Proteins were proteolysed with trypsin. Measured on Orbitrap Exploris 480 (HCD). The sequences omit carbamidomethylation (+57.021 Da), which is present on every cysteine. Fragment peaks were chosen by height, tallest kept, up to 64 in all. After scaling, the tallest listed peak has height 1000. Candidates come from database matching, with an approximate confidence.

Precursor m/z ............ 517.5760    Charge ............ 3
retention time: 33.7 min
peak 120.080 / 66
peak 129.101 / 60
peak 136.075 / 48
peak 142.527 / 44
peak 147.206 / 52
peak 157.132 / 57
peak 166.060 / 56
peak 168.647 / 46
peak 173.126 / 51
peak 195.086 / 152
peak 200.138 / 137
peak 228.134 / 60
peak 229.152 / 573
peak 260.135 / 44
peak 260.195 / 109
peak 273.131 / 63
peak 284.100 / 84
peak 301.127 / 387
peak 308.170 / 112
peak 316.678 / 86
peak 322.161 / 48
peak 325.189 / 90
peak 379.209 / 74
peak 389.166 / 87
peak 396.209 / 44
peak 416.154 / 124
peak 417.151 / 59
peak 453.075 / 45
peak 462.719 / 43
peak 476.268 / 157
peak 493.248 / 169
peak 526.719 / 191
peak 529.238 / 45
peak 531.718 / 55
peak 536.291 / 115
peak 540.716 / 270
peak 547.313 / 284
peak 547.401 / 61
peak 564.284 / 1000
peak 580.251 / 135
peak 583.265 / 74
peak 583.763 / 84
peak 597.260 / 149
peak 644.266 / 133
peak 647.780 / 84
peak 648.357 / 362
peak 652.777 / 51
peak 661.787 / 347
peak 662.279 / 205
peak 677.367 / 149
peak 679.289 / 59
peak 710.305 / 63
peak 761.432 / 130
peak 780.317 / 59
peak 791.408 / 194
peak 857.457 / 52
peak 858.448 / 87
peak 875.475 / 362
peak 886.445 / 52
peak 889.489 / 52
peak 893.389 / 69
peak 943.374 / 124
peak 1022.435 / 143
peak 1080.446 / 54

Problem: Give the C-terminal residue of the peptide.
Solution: Leucine or isoleucine (L/I)

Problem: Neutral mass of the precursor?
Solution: Applying (m/z − 1.00728) × 3 yields 1549.706 Da.

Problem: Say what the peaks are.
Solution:
229.152	y2 +PL
301.127	b2 +YH
416.154	b3 +D
529.238	b4 +L
644.266	b5 +D
943.374	b8 +SPD
1080.446	b9 +H
540.716	b9^2
597.260	b10^2 +L
661.787	b11^2 +E
710.305	b12^2 +P
531.718	b9-H2O^2
652.777	b11-H2O^2
273.131	a2
136.075	immonium Y

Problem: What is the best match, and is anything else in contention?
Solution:
#1 YHDLDSPDHLEPL - 99%

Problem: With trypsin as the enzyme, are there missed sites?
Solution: No missed sites.

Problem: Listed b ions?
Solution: b2, b3, b4, b5, b8, b9, b10, b11 and b12.